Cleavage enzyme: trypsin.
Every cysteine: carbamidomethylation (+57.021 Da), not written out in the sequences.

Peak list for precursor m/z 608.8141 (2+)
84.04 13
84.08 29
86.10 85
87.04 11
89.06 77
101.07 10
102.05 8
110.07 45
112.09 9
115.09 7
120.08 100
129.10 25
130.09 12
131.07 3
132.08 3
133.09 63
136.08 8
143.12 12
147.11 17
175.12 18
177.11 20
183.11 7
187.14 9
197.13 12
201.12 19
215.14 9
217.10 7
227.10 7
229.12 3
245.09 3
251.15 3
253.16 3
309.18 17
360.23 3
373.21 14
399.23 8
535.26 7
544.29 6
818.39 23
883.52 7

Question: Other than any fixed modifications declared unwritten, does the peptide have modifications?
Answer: No, none to report.

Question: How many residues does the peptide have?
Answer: Residue count: 9.

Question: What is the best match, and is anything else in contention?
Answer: ELRPWCISR (good, 90%)

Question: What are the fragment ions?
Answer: 175.12 y1, 535.26 y4, 818.39 y6, 544.29 y8++, 399.23 b3, 102.05 a1, 215.14 a2, 84.04 imm E-H2O, 86.10 imm L/I, 112.09 imm R-NH3

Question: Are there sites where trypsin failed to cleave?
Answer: Zero.

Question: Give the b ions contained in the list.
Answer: b3.

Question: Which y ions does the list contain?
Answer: y1, y4, y6 and y8.